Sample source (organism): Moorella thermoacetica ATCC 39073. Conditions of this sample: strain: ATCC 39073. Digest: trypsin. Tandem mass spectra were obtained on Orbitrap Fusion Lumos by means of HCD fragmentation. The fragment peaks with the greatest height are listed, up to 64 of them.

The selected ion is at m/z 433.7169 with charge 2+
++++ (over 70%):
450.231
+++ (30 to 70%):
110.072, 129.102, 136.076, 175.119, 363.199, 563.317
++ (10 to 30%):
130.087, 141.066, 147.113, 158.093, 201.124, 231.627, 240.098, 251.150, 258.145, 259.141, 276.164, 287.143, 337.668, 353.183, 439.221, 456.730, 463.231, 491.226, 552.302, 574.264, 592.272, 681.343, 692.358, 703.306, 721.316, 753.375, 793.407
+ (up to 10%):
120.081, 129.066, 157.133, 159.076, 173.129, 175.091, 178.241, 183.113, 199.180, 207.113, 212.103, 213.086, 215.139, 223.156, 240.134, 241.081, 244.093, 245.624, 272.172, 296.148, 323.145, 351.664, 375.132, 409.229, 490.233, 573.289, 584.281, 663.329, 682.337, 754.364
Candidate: NAELYEK
Conf.: very high, 98%
PTMs: none; Calculated mass: 865.4181 Da; Error: +1.3 ppm; Bond coverage: 4 of 6; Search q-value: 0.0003; Neutral mass: 865.419 Da
Peak assignments: 129.102 = y1-H2O; 130.087 = y1-NH3; 136.076 = Imm-Y; 147.113 = y1; 158.093 = a2; 258.145 = y2-H2O; 439.221 = y3; 552.302 = y4; 663.329 = y5-H2O; 681.343 = y5; 703.306 = b6-NH3
Further peaks fit a co-eluting peptide: QELHTEISSTR [z=3] - 175.119 = y1; 363.199 = y3; 450.231 = y4; 563.317 = y5; 692.358 = y6; 793.407 = y7